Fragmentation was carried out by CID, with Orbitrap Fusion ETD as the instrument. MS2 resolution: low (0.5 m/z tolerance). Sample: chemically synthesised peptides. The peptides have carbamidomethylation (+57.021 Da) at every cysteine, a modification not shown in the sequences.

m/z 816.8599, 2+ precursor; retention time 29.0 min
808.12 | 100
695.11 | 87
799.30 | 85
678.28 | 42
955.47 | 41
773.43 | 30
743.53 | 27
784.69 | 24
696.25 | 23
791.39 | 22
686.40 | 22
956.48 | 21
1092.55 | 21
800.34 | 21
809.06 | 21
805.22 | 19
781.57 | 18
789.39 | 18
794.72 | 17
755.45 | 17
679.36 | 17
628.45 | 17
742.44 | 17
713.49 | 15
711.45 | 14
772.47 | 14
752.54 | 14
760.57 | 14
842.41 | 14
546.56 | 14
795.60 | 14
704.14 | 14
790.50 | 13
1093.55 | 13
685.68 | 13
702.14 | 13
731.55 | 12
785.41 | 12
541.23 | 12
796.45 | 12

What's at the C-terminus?
That is glutamate (E).

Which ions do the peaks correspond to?
y4 541.23
y5 678.28
y5 13C 679.36
y11 2+ 695.11
y12 2+ 752.54
y6 791.39
precursor-H2O 2+ 808.12
b7 842.41
b8 955.47
b8 13C 956.48
b9 1092.55
b9 13C 1093.55

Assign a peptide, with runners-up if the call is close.
EDIRDNVIHYDDE (confidence 0.99)

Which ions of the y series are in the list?
y4, y5, y6, y11 and y12.

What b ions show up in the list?
b7, b8 and b9.

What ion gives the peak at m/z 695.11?
It is y11 2+ at m/z 695.11: the last 11 residues (IRDNVIHYDDE), charge 2+.

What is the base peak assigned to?
The identity of the m/z 808.12 peak is precursor-H2O 2+: the whole peptide after loss of water.